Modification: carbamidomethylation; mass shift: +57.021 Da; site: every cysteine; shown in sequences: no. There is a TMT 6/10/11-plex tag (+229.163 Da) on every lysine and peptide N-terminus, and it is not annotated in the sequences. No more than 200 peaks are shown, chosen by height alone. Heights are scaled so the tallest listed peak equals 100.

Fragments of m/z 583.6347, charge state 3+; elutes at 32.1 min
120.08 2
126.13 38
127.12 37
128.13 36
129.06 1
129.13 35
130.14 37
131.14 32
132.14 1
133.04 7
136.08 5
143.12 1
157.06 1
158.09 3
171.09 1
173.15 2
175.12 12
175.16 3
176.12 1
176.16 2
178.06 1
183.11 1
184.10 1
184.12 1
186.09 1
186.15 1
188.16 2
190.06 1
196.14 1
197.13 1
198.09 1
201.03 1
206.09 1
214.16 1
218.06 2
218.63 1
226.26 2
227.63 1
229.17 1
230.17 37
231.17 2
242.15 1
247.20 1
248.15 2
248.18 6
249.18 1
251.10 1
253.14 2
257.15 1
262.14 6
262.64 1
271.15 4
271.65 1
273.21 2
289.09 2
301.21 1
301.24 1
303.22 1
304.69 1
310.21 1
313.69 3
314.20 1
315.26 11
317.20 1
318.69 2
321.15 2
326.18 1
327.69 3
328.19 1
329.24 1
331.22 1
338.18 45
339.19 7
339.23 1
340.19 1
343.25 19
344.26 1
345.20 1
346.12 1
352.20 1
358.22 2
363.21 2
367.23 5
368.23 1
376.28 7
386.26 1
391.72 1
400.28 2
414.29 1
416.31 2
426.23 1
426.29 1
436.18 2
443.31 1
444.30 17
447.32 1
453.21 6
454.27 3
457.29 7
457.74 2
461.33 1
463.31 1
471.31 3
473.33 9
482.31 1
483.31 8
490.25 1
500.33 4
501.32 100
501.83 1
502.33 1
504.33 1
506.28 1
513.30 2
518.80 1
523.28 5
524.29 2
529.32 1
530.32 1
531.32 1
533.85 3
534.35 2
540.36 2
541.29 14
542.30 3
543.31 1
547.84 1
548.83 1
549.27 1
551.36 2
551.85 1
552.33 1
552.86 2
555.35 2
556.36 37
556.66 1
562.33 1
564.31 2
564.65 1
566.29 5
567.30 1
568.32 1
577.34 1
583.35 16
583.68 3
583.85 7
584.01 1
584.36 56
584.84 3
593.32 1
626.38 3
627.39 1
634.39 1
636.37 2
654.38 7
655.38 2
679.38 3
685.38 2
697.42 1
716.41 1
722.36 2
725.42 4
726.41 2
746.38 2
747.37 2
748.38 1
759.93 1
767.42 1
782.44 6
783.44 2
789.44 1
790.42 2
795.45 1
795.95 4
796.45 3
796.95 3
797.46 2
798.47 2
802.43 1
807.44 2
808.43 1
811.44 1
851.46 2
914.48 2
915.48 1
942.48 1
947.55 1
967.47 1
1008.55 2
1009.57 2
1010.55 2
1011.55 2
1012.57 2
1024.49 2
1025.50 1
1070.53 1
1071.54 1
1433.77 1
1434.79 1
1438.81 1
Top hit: HSSLAGCQIIN(+0.98)YR, almost certain
Modifications: deamidation on N11
Chemical formula: C72[13C]4H122N21[15N]O23S
Monoisotopic mass: 1747.8878 Da
Precursor error: -3.2 ppm
Matched intensity: 49%
Protein: Clathrin heavy chain 1 (CLTC, Q00610)
Organism: Homo sapiens
Observed mass: 1747.882 Da
Assigned peaks: 126.13 reporter, 127.12 reporter, 128.13 reporter, 129.13 reporter, 130.14 reporter, 131.14 reporter, 132.14 reporter isotope, 133.04 immonium C(cam), 136.08 immonium Y, 158.09 y1-NH3, 175.12 y1, 176.12 y1 isotope, 184.12 b1^2+, 218.63 b2-H2O^2+, 227.63 b2^2+, 230.17 tag ion, 231.17 tag ion isotope, 242.15 internal-LAG, 262.14 b3-H2O^2+, 262.64 b3-H2O^2+ isotope, 271.15 b3^2+, 271.65 b3^2+ isotope, 289.09 internal-AGC, 318.69 b4-H2O^2+, 321.15 y2-NH3, 327.69 b4^2+, 328.19 b4^2+ isotope, 338.18 y2, 339.19 y2 isotope, 339.23 a1, 340.19 y2 2nd isotope, 346.12 internal-GCQ, 363.21 b5^2+, 367.23 b1, 368.23 b1 isotope, 391.72 b6^2+, 436.18 y3-NH3, 453.21 y3, 513.30 a3, 523.28 b3-H2O, 524.29 b3-H2O isotope, 541.29 b3, 542.30 b3 isotope, 549.27 y4-NH3, 566.29 y4, 626.38 a4, 636.37 b4-H2O, 654.38 b4, 655.38 b4 isotope, 679.38 y5, 697.42 a5, 725.42 b5, 726.41 b5 isotope, 782.44 b6, 783.44 b6 isotope, 807.44 y6, 808.43 y6 isotope, 967.47 y7, 1024.49 y8

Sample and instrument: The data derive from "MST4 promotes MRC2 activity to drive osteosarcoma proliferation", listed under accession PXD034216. In terms of species, the sample is from Homo sapiens. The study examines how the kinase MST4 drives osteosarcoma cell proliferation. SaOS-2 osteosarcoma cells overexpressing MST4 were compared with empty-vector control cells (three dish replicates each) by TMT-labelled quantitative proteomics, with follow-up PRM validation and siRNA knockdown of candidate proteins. Conditions of this sample: strain: SaOS-2; material: osteosarcoma cells; tmt mix: MST4 overexpression and empty vector control, three replicates each. Proteolysis: trypsin. The spectra come from Orbitrap Fusion, and fragmentation was by HCD.